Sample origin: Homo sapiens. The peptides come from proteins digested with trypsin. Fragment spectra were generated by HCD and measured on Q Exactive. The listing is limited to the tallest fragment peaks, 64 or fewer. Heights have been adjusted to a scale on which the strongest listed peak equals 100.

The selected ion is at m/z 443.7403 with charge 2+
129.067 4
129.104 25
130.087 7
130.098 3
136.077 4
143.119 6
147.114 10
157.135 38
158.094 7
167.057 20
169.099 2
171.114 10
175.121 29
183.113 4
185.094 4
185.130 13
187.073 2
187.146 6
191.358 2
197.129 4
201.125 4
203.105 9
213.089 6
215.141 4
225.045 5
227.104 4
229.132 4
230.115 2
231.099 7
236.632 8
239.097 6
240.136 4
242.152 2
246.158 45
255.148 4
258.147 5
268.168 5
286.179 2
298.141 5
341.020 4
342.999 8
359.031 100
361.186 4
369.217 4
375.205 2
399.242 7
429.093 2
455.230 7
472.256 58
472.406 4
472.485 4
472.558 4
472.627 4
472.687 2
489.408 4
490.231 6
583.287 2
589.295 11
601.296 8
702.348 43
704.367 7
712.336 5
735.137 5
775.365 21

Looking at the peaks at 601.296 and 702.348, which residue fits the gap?
The gap comes to 101.052. The residue that fits is threonine (T), residue mass 101.048.

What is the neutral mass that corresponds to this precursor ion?
That works out to 885.466 Da: (m/z − 1.00728) × 2.

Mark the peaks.
157.14 = a2, 158.09 = y1-NH3, 175.12 = y1, 185.13 = b2, 187.15 = LT-CO internal, 197.13 = LT-H2O internal, 203.11 = TE-CO internal, 213.09 = TE-H2O internal, 215.14 = LT internal, 227.10 = EP internal, 229.13 = y2-NH3, 231.10 = TE internal, 236.63 = y4^2, 246.16 = y2, 268.17 = b3-H2O, 286.18 = b3, 298.14 = PEA internal, 375.21 = y3, 455.23 = y4-NH3, 472.26 = y4, 583.29 = y5-H2O, 601.30 = y5, 702.35 = y6

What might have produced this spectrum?
ALTEPEAR
Assignment confidence: 0.99